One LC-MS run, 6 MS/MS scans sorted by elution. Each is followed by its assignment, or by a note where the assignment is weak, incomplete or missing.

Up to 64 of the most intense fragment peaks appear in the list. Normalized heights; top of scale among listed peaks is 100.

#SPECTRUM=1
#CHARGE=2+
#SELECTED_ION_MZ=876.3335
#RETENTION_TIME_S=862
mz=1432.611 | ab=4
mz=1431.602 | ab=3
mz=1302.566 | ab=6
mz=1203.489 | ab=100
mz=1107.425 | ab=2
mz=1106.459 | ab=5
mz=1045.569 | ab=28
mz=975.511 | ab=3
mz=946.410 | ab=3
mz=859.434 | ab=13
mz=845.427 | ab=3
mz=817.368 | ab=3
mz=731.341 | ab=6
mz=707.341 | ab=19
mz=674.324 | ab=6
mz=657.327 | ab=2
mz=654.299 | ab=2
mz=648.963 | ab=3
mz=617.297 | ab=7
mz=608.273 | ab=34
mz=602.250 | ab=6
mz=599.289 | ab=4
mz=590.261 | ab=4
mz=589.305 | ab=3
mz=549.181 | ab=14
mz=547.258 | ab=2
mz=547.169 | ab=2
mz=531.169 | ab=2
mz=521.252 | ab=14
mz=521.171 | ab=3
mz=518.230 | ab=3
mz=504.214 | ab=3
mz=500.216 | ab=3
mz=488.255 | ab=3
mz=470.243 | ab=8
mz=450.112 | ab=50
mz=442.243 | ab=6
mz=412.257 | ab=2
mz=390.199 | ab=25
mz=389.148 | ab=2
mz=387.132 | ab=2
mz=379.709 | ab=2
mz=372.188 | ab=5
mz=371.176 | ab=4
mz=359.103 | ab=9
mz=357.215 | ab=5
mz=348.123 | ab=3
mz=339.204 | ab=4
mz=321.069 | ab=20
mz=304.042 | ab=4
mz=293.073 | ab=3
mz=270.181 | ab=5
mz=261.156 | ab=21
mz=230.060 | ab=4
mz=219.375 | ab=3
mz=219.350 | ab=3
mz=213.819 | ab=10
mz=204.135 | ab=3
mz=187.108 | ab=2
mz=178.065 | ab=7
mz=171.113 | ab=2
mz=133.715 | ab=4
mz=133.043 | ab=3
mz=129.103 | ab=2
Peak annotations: y4 = 442.243, y7 = 657.327, y8 = 817.368, y9 = 946.410, y11 = 1203.489, y11²⁺ = 602.250, y12 = 1302.566, y13 = 1431.602, b2 = 321.069, b3 = 450.112, b4 = 549.181, b4-H2O = 531.169, a1 = 133.043, a2 = 293.073, int PC[Carbamidomethyl]E = 387.132, int C[Carbamidomethyl]EV = 389.148, int PC[Carbamidomethyl]EC[Carbamidomethyl] = 547.169, y13 13C = 1432.611
Peptide call: C[Carbamidomethyl]C[Carbamidomethyl]EVPC[Carbamidomethyl]EC[Carbamidomethyl]SGAP[Oxidation]GPR, 65%
Measured neutral mass: 1750.652 Da

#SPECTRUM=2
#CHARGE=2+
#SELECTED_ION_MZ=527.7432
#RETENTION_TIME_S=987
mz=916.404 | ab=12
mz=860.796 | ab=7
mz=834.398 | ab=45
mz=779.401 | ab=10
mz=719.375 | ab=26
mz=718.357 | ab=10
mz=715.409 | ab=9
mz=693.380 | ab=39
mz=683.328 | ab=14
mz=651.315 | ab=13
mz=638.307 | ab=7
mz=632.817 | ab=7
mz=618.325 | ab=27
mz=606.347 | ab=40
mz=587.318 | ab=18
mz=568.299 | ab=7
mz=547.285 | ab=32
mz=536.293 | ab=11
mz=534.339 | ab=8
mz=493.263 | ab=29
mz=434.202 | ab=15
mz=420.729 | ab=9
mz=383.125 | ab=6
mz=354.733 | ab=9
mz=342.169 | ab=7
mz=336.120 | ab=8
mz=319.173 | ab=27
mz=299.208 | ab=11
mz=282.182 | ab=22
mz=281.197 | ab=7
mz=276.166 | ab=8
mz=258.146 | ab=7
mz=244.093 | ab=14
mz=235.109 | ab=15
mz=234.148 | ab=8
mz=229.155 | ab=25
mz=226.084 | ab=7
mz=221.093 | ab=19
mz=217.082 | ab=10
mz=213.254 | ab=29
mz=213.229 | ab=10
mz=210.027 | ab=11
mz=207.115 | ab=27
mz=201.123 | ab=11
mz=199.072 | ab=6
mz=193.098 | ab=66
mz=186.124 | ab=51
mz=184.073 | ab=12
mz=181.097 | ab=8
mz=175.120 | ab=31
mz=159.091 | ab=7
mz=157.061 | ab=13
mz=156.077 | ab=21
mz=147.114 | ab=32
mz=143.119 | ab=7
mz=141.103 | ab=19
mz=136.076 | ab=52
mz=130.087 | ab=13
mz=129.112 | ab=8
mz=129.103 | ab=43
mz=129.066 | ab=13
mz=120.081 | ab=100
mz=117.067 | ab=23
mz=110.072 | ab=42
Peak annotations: y1 = 175.120, y3 = 319.173, y4 = 434.202, y5 = 547.285, y6 = 618.325, y7 = 719.375, y8 = 834.398, b2 = 221.093, b3 = 336.120, a2 = 193.098, Y immonium = 136.076
Peptide call: GYDTALDGSR, 99%
PTMs: none; Precursor mass error: -0.8 ppm; Protein: Fibrillin-1 (fbn1, A0AC58HW06); Measured neutral mass: 1053.472 Da; Order taken from the database: G1-Y2, G8-S9

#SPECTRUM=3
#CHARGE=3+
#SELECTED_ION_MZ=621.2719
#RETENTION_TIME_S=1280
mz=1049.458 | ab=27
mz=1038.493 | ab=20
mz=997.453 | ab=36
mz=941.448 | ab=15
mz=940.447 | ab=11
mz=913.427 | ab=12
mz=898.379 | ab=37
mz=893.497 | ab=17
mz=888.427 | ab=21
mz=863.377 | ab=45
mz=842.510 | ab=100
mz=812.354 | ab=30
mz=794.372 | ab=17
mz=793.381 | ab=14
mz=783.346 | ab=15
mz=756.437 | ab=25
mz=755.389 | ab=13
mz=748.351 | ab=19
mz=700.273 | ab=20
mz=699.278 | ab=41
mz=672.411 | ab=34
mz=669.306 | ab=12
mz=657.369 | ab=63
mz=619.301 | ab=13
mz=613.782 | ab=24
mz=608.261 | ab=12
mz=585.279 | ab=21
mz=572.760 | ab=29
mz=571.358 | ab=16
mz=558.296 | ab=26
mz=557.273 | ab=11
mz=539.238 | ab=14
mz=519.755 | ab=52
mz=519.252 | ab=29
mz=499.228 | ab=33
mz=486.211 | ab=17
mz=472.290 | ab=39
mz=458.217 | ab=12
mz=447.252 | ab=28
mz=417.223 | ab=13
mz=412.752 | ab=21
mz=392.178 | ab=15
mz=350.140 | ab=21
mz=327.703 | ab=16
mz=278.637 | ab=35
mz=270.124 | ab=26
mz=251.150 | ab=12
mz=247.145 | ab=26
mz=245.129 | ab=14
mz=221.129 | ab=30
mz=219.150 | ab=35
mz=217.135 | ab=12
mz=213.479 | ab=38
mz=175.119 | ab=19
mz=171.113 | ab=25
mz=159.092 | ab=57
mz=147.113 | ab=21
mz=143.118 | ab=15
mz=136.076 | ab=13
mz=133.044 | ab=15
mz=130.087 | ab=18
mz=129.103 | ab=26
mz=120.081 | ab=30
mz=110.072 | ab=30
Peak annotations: y1 = 147.113, y5 = 619.301, y6 = 748.351, y7 = 863.377, y8 = 1049.458, b2 = 251.150, b4 = 539.238, b4²⁺ = 270.124, b5 = 699.278, b5²⁺ = 350.140, b6 = 812.354, y1-H2O = 129.103, y1-NH3 = 130.087, H immonium = 110.072, C(cam) immonium = 133.044, W immonium = 159.092
Peptide call: HIC[Carbamidomethyl]QC[Carbamidomethyl]LWDEDDNKK with an M+1 precursor, 99%
PTMs: carbamidomethylation on C3 and carbamidomethylation on C5; Protein: Endonuclease domain-containing 1 protein precursor (fd46g04, A0AB13AB15); Measured neutral mass: 1860.794 Da (M+1 peak); Order taken from the database: H1-I2, C3-Q4, D10-K13

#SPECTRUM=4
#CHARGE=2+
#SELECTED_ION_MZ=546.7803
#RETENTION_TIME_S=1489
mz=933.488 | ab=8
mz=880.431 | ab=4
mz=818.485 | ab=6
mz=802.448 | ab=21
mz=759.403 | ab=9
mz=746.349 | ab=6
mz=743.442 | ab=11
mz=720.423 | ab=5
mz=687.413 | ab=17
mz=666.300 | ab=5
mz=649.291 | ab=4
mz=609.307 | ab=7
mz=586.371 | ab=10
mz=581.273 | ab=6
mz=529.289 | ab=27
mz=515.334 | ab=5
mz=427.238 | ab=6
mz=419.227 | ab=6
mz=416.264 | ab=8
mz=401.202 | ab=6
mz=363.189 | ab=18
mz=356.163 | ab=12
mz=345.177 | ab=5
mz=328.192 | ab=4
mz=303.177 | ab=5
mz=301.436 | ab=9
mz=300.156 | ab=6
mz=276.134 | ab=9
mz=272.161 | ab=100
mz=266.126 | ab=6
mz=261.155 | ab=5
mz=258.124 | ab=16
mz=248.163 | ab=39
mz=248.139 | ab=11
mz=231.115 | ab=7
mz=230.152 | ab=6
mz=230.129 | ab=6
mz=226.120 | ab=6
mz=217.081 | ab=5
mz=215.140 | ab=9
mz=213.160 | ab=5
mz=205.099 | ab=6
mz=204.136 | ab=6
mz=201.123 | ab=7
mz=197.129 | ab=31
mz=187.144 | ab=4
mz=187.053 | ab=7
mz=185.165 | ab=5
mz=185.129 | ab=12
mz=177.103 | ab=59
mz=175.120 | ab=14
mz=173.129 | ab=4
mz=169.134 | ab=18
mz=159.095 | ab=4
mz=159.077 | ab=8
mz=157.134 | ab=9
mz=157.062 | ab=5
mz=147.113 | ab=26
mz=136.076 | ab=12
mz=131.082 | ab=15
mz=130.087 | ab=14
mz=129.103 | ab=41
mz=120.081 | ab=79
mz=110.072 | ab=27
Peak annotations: y1 = 175.120, y2 = 303.177, y3 = 416.264, y4 = 515.334, y5 = 586.371, y6 = 687.413, y7 = 802.448, y8 = 933.488, b2 = 159.077, a2 = 131.082
Peptide call: SAMDTAVLQR with an M+1 precursor, 90%
PTMs: none; Protein: Engulfment and cell motility protein 1 isoform X1 (elmo1, A0AC58HXW5); Measured neutral mass: 1091.546 Da (M+1 peak); Order taken from the database: S1-A2

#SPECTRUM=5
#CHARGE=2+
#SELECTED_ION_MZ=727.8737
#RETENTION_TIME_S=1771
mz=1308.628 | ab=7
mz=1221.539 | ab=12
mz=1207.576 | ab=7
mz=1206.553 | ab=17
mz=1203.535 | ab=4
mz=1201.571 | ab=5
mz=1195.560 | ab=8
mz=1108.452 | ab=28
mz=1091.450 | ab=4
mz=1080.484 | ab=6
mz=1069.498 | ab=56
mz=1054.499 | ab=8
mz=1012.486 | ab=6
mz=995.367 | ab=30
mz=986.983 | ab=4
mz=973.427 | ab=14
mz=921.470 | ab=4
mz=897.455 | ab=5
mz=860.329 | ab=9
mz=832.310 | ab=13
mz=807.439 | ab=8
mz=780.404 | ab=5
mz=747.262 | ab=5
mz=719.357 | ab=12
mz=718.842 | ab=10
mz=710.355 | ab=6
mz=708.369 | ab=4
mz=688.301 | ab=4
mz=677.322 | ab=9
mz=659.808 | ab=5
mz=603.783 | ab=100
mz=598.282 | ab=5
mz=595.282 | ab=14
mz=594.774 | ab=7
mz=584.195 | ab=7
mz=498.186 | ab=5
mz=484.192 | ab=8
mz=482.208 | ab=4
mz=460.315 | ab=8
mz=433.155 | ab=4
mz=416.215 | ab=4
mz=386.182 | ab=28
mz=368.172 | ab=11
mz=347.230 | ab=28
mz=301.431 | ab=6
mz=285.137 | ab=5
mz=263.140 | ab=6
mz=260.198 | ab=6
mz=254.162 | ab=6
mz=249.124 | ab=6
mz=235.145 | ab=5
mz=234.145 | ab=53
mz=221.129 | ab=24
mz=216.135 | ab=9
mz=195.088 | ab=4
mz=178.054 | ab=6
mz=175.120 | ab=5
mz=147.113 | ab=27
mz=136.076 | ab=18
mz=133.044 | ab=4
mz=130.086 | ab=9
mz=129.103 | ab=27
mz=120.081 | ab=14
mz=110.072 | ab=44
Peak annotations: y1 = 147.113, y2 = 260.198, b2 = 254.162, b5 = 595.282, b6 = 708.369, b7 = 807.439, b8 = 921.470, b10 = 1195.560, b10²⁺ = 598.282, b11 = 1308.628, y1-H2O = 129.103, y1-NH3 = 130.086, prec-NH3²⁺ = 719.357, C(cam) immonium = 133.044
Peptide call: PRPEDIVNC[Carbamidomethyl]NLK, 90%
PTMs: carbamidomethylation on C9; Precursor mass error: -1.3 ppm; Protein: Actopaxin (parvaa, Q6DRM4); Measured neutral mass: 1453.733 Da; Order taken from the database: P1-R2, P3-D5, C9-N10

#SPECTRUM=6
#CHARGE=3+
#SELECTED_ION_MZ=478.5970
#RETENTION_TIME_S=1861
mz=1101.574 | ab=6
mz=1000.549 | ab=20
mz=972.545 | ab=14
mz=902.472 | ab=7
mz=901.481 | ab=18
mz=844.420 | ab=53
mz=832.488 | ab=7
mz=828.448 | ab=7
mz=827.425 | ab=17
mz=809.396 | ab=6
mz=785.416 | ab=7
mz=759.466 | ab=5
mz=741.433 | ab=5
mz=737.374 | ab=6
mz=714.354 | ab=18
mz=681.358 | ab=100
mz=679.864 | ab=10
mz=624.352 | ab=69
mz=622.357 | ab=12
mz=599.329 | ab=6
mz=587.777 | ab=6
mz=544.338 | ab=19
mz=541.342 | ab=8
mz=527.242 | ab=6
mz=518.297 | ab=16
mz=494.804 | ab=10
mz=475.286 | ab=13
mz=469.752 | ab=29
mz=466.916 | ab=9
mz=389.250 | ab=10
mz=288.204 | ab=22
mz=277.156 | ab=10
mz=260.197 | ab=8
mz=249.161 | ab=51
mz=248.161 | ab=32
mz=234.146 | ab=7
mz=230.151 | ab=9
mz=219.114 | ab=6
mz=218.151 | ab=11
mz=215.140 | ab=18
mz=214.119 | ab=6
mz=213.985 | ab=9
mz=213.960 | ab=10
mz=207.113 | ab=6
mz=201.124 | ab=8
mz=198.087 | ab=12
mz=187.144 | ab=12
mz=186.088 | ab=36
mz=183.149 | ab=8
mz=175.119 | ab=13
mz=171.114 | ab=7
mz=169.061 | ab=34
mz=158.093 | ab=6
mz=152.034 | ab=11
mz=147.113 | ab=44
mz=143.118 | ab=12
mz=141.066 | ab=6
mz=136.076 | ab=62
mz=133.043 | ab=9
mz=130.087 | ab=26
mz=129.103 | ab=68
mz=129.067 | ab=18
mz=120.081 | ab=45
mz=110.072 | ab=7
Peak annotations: y1 = 147.113, y2 = 248.161, y5 = 475.286, y6 = 622.357, y8 = 832.488, y9²⁺ = 494.804, y10²⁺ = 544.338, y11²⁺ = 624.352, b2 = 186.088, y1-H2O = 129.103, y1-NH3 = 130.087, y2-H2O = 230.151, y4-NH3²⁺ = 201.124, y12-NH3²⁺ = 679.864, b2-NH3 = 169.061, a2 = 158.093, F immonium = 120.081, C(cam) immonium = 133.043
Peptide call: GQC[Carbamidomethyl]VRPLFGAVTK with an M+1 precursor, 99%
PTMs: carbamidomethylation on C3; Protein: Fibrillin-1 (fbn1, A0AC58HW06); Measured neutral mass: 1432.769 Da (M+1 peak); Order taken from the database: G1-Q2, P6-L7, G9-V11

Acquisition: The sample was prepared from Danio rerio. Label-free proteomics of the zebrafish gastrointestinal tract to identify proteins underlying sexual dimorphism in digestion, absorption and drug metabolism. Experimental condition: material: gastrointestinal tract. For digestion, trypsin was used. Acquisition details: instrument Q Exactive HF, fragmentation HCD.